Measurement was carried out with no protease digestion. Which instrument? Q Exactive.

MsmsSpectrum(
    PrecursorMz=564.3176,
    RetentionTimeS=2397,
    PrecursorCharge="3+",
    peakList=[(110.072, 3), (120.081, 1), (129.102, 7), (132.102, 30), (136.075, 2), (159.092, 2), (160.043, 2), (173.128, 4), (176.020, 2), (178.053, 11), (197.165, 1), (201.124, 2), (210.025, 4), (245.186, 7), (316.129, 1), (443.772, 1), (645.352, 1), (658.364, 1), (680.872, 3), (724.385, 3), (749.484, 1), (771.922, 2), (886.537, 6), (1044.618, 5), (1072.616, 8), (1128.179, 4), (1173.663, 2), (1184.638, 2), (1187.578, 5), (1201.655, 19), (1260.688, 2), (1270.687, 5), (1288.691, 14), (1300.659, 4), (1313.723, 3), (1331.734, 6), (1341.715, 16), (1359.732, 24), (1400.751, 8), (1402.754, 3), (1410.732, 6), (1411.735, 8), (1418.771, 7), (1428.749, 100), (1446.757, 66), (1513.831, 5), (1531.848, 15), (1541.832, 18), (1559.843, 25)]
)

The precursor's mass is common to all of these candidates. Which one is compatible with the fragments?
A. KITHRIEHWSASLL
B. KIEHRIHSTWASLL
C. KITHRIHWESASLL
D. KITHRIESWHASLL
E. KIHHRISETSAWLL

KITHRIHWESASLL, listed as C. For the b and y ions, the match counts are 8 for A, 6 for B, 11 for C, 7 for D and 5 for E.

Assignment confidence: almost certain
Explained peaks: y1 = 132.102, y2 = 245.186, b6 = 749.484, b7 = 886.537, b7(2+) = 443.772, b8 = 1072.616, b9 = 1201.655, b10 = 1288.691, b11 = 1359.732, b12 = 1446.757, b13 = 1559.843, b9-NH3 = 1184.638, b10-H2O = 1270.687, b11-H2O = 1341.715, b12-H2O = 1428.749, b13-H2O = 1541.832, a8 = 1044.618, a9 = 1173.663, a10 = 1260.688, a11 = 1331.734, a12 = 1418.771, a13 = 1531.848, int. SL-CO = 173.128, int. SL = 201.124, int. WE = 316.129, H immonium = 110.072, W immonium = 159.092